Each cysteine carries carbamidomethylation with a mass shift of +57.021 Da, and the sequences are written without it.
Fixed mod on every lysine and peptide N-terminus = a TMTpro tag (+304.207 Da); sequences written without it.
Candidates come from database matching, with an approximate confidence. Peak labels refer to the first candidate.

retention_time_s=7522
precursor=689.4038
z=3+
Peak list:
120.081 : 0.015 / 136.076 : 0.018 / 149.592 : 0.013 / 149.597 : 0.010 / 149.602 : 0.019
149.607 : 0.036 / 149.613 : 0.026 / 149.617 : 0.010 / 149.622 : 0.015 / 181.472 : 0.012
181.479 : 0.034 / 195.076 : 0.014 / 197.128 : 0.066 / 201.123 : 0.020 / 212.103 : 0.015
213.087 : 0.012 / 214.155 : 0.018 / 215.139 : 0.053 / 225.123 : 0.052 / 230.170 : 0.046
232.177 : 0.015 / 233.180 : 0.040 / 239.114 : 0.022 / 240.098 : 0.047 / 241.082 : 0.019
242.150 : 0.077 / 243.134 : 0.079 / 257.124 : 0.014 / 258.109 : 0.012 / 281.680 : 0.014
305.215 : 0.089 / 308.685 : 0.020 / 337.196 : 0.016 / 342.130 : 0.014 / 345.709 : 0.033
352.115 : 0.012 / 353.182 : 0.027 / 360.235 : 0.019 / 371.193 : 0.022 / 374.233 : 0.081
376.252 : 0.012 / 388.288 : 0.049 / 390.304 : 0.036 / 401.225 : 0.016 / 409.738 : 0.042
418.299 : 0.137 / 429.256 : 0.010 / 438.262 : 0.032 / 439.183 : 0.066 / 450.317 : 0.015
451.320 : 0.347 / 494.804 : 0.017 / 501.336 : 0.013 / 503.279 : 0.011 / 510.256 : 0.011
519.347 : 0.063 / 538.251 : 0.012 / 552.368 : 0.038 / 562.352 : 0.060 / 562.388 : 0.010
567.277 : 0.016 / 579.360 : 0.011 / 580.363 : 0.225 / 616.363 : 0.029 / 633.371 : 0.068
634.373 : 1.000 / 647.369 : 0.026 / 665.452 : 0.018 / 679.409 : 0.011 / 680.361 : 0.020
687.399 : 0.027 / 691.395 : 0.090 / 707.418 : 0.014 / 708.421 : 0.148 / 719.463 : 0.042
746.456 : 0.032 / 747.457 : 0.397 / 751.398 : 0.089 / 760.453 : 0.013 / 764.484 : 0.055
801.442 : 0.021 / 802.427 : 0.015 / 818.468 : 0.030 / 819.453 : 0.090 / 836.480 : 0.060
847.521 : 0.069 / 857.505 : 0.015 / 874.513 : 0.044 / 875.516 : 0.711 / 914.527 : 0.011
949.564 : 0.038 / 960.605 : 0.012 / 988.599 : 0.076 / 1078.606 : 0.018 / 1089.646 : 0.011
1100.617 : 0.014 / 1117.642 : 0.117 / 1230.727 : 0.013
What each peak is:
| m/z | ion |
|---|---|
| 634.373 | b3 |
| 875.516 | b5 |
| 747.457 | b4 |
| 451.320 | y1 |
| 580.363 | y2 |
| 708.421 | y3 |
| 418.299 | b1 |
| 1117.642 | b7 |
| 691.395 | y3-NH3 |
| 819.453 | y4-NH3 |
| 305.215 | whole tag |
| 243.134 | int IE |
| 242.150 | int IQ |
| 988.599 | b6 |
| 847.521 | a5 |
| 519.347 | b2 |
| 836.480 | y4 |
| 562.352 | y2-H2O |
| 215.139 | int IE-CO |
| 225.123 | int IE-H2O |
| 240.098 | int QE-H2O |
| 719.463 | a4 |
| 409.738 | y4-H2O++ |
| 949.564 | y5 |
| 390.304 | a1 |
| 345.709 | y3-H2O++ |
| 818.468 | y4-H2O |
| 616.363 | b3-H2O |
| 353.182 | int QIE-H2O |
| 371.193 | int QIE |
| 1078.606 | y6 |
| 214.155 | int IQ-CO |
| 857.505 | b5-H2O |
| 257.124 | int QQ |
| 281.680 | y2-H2O++ |
| 1100.617 | b7-NH3 |
| 501.336 | b2-H2O |
| 1230.727 | b8 |
| 960.605 | a6 |
| 258.109 | int QE |
| 1089.646 | a7 |
ID: LTDIQIELQQEK
Match confidence: 99%
PTMs: only the fixed ones
Molecular formula: C79[13C]14H158N18[15N]4O29
Backbone bonds with an ion: 11 of 11
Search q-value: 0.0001
Observed mass: 2065.190 Da
Residues whose order the peaks leave open: none

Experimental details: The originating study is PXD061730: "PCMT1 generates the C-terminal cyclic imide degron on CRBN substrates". Species listed for the study: Homo sapiens and Mus musculus. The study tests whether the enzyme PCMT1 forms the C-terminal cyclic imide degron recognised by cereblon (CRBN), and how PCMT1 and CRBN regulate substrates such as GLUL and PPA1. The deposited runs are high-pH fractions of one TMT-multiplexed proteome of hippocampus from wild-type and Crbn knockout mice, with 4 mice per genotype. Experimental condition: run type: fraction series; material: hippocampus; tmt channels: wild type and Crbn knockout mice (4 each); fraction: 7. Cleavage enzyme: trypsin. Run on Orbitrap Eclipse, fragmented with HCD.